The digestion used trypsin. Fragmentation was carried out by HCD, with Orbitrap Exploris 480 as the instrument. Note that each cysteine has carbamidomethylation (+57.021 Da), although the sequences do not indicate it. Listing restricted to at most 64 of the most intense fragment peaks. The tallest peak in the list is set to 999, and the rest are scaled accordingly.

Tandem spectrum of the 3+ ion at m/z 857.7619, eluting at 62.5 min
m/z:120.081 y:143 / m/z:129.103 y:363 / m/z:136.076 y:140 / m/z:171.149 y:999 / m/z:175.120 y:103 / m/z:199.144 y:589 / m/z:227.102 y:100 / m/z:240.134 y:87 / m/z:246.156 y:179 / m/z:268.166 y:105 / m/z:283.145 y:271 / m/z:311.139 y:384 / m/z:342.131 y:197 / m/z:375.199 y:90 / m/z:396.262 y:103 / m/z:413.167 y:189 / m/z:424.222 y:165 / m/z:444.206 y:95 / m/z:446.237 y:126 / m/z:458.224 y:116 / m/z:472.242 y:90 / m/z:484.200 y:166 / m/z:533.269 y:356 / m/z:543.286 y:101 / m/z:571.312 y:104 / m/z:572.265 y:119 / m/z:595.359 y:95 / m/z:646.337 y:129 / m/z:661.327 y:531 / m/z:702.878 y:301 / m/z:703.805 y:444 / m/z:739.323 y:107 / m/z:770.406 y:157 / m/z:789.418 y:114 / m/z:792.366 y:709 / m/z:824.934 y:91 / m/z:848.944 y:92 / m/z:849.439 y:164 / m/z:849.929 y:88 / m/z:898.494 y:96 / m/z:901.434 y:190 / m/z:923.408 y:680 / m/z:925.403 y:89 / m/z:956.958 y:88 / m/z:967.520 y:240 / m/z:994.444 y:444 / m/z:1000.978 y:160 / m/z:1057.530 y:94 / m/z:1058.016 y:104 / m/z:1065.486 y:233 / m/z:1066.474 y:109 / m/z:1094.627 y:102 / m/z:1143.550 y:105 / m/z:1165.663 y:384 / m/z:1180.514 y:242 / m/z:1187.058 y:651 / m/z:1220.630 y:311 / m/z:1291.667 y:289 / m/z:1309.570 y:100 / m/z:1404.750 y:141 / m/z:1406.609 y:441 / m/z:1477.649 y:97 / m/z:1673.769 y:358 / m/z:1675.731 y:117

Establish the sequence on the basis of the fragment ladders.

Charge 3+ and m/z 857.7619 put the neutral mass of the precursor at 2570.264 Da.

From a start of water plus a proton (19.018), the y ions read from the C-terminal end:
y1 175.120: +156.102 = R
y2 246.156: +71.036 = A
y3 375.199: +129.043 = E
y4 446.237: +71.038 = A
y5 533.269: +87.032 = S
y6 661.327: +128.058 = Q
y7 792.366: +131.039 = M
y8 923.408: +131.042 = M
y9 994.444: +71.036 = A
y10 1065.486: +71.042 = A
y11 1180.514: +115.028 = D
y12 1309.570: +129.056 = E
y13 1406.609: +97.039 = P
y14 1477.649: +71.040 = A
y16 1673.769: +196.120 = a gap (could be P + V, in either order)
Intact peptide (MH+) less the final y ion: 897.50 = an unassigned stretch

Stepping through the b ions from the N-terminus, beginning from a proton (1.007):
b2 199.144: +198.137 = maybe V + V
b ion 458.224: +259.080 = a gap (could be C(+57.02) + V, or M + Q, in either order)
b ion 571.312: +113.088 = L/I
b ion 770.406: +199.094 = a gap (could be A + Q, in either order)
b ion 898.494: +128.088 = K
b ion 1094.627: +196.133 = a gap (could be P + V, in either order)
b ion 1165.663: +71.036 = A

These singly charged ions give only part of the sequence: [gap 198.137][gap 259.080]L[gap 199.094]K[gap 196.133]APEDAAMMQSAEAR. Leu and Ile weigh the same, so both are written L.

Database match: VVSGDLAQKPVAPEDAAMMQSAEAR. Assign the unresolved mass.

The gap of 198.137 is VV, calculated 198.137.
The gap of 259.080 is SGD, calculated 259.080.
The gap of 199.094 is AQ, calculated 199.096.
The gap of 196.133 is PV, calculated 196.121.
The peptide's calculated mass is 2570.247 Da.

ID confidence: near certain
Fragment annotation:
* 175.120 = y1+
* 246.156 = y2+
* 375.199 = y3+
* 446.237 = y4+
* 533.269 = y5+
* 661.327 = y6+
* 792.366 = y7+
* 923.408 = y8+
* 994.444 = y9+
* 1065.486 = y10+
* 1180.514 = y11+
* 1309.570 = y12+
* 1406.609 = y13+
* 703.805 = y13++
* 1477.649 = y14+
* 739.323 = y14++
* 1673.769 = y16+
* 901.434 = y17++
* 1000.978 = y19++
* 1057.530 = y20++
* 1143.550 = y22++
* 1187.058 = y23++
* 199.144 = b2+
* 458.224 = b5+
* 571.312 = b6+
* 770.406 = b8+
* 898.494 = b9+
* 1094.627 = b11+
* 1165.663 = b12+
* 789.418 = b16++
* 824.934 = b17++
* 956.958 = y18-NH3++
* 268.166 = b3-H2O+
* 171.149 = a2+
* 227.102 = internal PE
* 342.131 = internal PED
* 396.262 = internal KPVA
* 413.167 = internal APED